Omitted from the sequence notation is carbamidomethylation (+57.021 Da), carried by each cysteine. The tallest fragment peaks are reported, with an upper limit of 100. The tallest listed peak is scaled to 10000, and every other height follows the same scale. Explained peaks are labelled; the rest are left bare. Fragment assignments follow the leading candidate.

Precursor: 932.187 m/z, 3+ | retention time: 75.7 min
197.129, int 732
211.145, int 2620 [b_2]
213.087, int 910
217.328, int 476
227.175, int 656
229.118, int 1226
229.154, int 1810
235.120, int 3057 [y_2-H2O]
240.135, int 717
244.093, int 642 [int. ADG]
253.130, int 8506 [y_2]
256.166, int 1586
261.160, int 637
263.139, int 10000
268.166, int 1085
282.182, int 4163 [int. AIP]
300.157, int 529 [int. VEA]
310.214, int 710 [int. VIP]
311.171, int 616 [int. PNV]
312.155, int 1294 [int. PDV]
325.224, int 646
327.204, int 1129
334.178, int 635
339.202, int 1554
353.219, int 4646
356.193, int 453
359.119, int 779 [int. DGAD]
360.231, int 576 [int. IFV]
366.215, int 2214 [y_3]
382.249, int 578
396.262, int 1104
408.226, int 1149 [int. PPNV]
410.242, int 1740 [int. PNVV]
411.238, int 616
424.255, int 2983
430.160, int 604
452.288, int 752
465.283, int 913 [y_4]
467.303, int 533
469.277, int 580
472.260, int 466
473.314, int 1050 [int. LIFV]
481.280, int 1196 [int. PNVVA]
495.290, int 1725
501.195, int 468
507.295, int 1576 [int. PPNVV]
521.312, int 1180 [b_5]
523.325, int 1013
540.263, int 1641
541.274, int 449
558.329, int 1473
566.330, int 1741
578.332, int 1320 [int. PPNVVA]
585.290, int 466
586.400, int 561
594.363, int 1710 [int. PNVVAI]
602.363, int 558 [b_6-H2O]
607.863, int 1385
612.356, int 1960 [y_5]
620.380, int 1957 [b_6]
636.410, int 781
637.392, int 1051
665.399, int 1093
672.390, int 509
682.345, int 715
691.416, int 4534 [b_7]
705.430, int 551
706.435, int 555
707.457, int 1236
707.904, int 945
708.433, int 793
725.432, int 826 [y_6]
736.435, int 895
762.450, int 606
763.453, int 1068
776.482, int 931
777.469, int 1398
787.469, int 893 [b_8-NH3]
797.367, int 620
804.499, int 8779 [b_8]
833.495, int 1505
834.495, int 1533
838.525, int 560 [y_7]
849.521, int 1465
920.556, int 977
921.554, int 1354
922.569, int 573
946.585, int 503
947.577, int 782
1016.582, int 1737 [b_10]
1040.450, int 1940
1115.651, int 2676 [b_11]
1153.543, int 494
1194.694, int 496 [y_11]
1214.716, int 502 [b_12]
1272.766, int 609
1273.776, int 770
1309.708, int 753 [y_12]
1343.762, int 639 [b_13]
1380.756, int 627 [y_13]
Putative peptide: LPPNVVAIPDVVEAADGADILIFVIPH
Estimated confidence: 99%
Other contenders: none
Modifications: none
Calculated mass: 2793.5317 Da
Intensity explained: 47%
Backbone bonds with an ion: 18 of 26
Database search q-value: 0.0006
Protein: Glycerol-3-phosphate dehydrogenase [NAD(+)] (Gpdh, O96558)
Location: 70-96
Measured neutral mass: 2793.539 Da
Termini: one end was not made by the enzyme
Residues whose order the peaks leave open: L1-P2, P3-V5, P9-D10, G17-I20, P26-H27

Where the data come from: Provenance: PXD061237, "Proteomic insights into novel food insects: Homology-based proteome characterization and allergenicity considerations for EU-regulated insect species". Six edible insect species were profiled by nanoflow LC-MS/MS to build homology-based protein databases and detect allergens. The design compares species rather than treatments. Recorded for this sample: material: dried whole insect powder. Protease for the digest: trypsin. The instrument in this experiment was Q Exactive HF.